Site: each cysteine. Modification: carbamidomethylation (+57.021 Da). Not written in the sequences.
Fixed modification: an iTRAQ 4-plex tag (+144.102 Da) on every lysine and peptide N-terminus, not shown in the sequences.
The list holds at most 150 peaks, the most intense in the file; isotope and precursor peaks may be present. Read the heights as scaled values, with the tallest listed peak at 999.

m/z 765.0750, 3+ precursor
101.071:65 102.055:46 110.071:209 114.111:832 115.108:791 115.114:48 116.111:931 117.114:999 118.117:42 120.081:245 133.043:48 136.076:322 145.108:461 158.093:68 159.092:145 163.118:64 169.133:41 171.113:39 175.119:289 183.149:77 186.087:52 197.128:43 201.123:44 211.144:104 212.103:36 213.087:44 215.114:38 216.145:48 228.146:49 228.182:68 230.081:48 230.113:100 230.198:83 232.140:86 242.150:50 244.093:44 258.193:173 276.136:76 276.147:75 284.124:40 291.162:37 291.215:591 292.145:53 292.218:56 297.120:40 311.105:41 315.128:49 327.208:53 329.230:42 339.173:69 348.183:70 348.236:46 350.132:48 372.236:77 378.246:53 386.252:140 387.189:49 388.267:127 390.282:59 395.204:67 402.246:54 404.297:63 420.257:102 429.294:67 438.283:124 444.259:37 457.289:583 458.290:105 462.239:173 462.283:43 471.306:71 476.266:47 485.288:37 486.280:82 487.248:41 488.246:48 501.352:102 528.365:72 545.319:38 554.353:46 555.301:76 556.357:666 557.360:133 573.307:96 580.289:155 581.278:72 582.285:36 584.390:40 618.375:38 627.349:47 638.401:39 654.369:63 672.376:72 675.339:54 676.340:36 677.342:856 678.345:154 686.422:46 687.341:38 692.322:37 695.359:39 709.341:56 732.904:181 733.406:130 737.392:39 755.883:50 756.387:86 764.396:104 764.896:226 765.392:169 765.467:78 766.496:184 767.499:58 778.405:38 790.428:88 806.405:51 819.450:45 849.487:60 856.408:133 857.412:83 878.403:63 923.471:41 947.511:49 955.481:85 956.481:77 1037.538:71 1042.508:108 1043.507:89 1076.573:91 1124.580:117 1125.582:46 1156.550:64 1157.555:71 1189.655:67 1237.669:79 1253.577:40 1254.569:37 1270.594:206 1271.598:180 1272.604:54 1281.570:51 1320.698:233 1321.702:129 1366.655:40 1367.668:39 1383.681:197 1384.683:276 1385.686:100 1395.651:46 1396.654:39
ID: AIGAVPLIQGEYM(ox)IPCEK (0.99)
Elemental formula: C97[13C]6H169N23[15N]2O29S2
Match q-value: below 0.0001
Assignments:
mz,ion
291.215,y1
420.257,y2
580.289,y3
677.342,y4
339.173,y4(2+)
790.428,y5
216.145,b1
329.230,b2
386.252,b3
457.289,b4
556.357,b5
402.246,y2-H2O
429.294,a4
528.365,a5
242.150,IGA internal
297.120,QGE-H2O internal
315.128,QGE internal
350.132,GEY internal
101.071,imm Q
102.055,imm E
133.043,imm C(cam)
136.076,imm Y
145.108,whole tag
114.111,tag reporter
115.108,tag reporter
115.114,tag reporter
116.111,tag reporter
117.114,tag reporter
118.117,tag reporter 13C
292.218,y1 13C
458.290,b4 13C
557.360,b5 13C
678.345,y4 13C

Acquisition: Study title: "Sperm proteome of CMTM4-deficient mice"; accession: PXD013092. Sample: Mus musculus. The sample: material: sperm; itraq mix: Cmtm4 knockout and wild type. Cleaved with trypsin. Note that the instrument was Q Exactive.